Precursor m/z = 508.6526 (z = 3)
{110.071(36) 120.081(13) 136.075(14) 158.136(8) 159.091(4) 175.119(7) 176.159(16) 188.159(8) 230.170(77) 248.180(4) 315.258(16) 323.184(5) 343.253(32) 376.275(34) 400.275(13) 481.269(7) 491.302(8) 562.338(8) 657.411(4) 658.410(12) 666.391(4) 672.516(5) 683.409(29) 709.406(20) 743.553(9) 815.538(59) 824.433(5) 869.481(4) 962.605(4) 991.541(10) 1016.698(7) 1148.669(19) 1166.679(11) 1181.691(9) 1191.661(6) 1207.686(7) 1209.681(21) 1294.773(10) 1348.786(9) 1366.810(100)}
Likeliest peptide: [TMT6plex]-LK[TMT6plex]DFADK[TMT6plex] 0.99
Modifications: a TMT 6/10/11-plex tag on the N-terminus, a TMT 6/10/11-plex tag on K2 and a TMT 6/10/11-plex tag on K7 | Elemental formula: C62[13C]12H121N12[15N]3O18 | Calculated mass: 1522.9328 Da | Cleavages seen: 6 of 6 | Source protein: phosphoinositide 5-phosphatase (NEMVEDRAFT_v1g215928, A7SQQ5) | Protein's organism: Nematostella vectensis | Order taken from the database: none
Identified fragments: 376.275 -> y1 +K[TMT6plex], 491.302 -> y2 +D, 562.338 -> y3 +A, 709.406 -> y4 +F, 824.433 -> y5 +D, 1181.691 -> y6 +K[TMT6plex], 343.253 -> b1 +[TMT6plex]-L, 815.538 -> b3 +K[TMT6plex]D, 962.605 -> b4 +F, 1148.669 -> b6 +AD, 315.258 -> a1, 672.516 -> a2, 120.081 -> F immonium, 230.170 -> intact tag

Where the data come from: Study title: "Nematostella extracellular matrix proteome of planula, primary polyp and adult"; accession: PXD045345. Species of origin: Nematostella vectensis. The sample: material: decellularized mesoglea (extracellular matrix). Enzymatic digestion was performed using trypsin. The instrument was Q Exactive.